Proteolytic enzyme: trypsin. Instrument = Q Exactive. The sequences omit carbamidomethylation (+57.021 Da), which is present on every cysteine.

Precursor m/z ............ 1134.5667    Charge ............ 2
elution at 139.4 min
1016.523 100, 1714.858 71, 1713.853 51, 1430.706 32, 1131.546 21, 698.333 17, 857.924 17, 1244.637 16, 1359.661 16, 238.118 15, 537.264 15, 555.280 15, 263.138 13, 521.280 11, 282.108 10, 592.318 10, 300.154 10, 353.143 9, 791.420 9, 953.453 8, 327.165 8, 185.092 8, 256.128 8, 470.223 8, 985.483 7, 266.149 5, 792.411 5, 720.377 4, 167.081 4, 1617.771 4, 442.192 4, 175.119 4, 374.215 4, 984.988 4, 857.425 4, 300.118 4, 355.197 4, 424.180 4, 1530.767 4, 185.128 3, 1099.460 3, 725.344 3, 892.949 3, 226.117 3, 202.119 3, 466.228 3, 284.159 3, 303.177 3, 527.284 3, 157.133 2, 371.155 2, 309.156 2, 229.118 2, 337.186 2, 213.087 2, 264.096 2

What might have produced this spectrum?
  AIDPSAPSVADLDPQAQAFAQR - very strong

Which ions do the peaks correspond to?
{"1016.523": "y9", "1714.858": "y16 iso1", "1713.853": "y16", "1430.706": "y13", "1131.546": "y10", "1244.637": "y11", "1359.661": "y12", "238.118": "int PSA-H2O", "537.264": "b6-H2O", "555.280": "b6", "521.280": "y4", "282.108": "int DPS-H2O", "592.318": "y5", "300.154": "b3", "791.420": "y7", "185.092": "int PS", "256.128": "int PSA", "470.223": "int PSVAD", "985.483": "y19++ iso1", "266.149": "int PSV-H2O", "720.377": "y6", "167.081": "int PS-H2O", "175.119": "y1", "374.215": "y3", "984.988": "y19++", "857.425": "y16++", "300.118": "int DPS", "355.197": "int APSV", "185.128": "b2", "892.949": "y17++", "226.117": "int PQ", "466.228": "b5-H2O", "284.159": "int PSV", "303.177": "y2", "527.284": "a6", "157.133": "a2", "371.155": "int DPSA", "229.118": "int ID", "213.087": "int DP"}

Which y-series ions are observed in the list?
y1, y2, y3, y4, y5, y6, y7, y9, y10, y11, y12, y13, y16, y17 and y19.

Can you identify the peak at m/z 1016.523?
The peak at m/z 1016.523 is y9: the last 9 residues (PQAQAFAQR), charge 1+.

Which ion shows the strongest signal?
The ion y9 gives the peak at m/z 1016.523; it corresponds to the last 9 residues (PQAQAFAQR), charge 1+.